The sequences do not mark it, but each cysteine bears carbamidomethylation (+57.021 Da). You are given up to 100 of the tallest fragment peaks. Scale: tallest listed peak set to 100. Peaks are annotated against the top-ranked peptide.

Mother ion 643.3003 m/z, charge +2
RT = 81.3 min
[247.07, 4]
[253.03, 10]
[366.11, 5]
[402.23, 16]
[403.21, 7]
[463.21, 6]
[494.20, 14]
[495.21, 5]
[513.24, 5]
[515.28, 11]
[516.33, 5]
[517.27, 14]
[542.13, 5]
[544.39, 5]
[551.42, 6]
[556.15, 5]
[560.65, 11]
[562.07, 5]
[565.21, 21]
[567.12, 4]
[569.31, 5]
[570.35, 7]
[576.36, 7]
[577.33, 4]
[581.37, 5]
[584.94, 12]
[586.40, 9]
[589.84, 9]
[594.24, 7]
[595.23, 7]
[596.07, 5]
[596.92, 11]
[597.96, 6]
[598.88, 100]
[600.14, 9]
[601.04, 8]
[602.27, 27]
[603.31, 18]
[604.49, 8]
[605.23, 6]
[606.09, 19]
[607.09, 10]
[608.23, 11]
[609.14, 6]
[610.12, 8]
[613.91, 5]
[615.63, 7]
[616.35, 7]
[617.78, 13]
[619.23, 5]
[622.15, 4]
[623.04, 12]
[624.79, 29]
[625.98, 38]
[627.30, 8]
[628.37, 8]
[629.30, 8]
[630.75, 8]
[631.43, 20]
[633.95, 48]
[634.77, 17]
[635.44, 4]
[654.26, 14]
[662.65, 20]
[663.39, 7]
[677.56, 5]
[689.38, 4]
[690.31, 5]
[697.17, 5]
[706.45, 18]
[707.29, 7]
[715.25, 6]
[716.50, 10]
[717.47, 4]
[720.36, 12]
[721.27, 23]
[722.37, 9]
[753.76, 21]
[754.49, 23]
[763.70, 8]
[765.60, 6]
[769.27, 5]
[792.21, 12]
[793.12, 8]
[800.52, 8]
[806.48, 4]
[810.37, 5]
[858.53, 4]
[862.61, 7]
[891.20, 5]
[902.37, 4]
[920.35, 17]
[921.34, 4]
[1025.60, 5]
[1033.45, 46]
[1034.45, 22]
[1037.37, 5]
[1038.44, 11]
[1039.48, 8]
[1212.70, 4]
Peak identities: 253.03 -> y2 | 366.11 -> y3 | 494.20 -> y4 | 565.21 -> y5 | 1037.37 -> y9 | 608.23 -> b5 | 721.27 -> b6 | 792.21 -> b7 | 920.35 -> b8 | 1033.45 -> b9 | 902.37 -> b8-H2O | 633.95 -> parent-H2O++ | 495.21 -> y4 isotope | 722.37 -> b6 isotope | 793.12 -> b7 isotope | 921.34 -> b8 isotope | 1034.45 -> b9 isotope
Proposed peptides:
1. TFEDDLAQLYA	0.99
Elemental formula: C58H84N12O21; Calculated mass: 1284.5874 Da; Intensity explained: 24%; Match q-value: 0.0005; Neutral mass: 1284.586 Da; Order not fixed by the main ion series: T1-F2, E3-D5, Y10-A11

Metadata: Proteins were subjected to digestion with trypsin. Peptide fragmentation: CID. The fragment scans are low resolution (about ±0.5 m/z).